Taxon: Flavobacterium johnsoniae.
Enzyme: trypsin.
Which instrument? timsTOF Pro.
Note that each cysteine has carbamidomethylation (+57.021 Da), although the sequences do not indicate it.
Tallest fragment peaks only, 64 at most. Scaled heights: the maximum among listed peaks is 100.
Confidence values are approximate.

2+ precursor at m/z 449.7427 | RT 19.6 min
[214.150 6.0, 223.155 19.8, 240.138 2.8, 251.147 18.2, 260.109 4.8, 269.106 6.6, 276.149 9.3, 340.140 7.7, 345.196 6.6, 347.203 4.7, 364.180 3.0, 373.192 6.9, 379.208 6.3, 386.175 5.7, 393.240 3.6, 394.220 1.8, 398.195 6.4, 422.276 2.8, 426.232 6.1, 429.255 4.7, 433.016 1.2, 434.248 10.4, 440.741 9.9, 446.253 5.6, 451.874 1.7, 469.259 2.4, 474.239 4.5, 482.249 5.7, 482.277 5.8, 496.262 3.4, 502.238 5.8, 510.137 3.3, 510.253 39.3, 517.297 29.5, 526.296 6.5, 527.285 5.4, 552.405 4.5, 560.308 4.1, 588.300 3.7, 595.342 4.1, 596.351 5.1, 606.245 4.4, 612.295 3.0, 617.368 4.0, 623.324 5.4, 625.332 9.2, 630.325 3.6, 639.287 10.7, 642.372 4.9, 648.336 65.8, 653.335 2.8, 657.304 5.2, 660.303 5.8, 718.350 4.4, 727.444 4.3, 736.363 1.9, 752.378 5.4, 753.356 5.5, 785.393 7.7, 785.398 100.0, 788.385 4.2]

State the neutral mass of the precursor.
897.471 Da, which is the difference m/z − 1.00728 multiplied by 2.

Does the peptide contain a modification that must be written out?
No reportable modification.

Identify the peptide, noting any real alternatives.
LHMAGIEK [near certain, 99%]

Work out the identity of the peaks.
{"y7": 785.398, "y6": 648.336, "b5": 510.253, "y5": 517.297, "a2": 223.155, "b2": 251.147, "parent-H2O^2": 440.741, "internal-HMA": 340.140, "internal-MAGI": 373.192, "internal-HM": 269.106, "a5": 482.249, "y4": 446.253, "b6": 623.324, "b7": 752.378, "y6-H2O": 630.325, "b3-H2O": 364.180}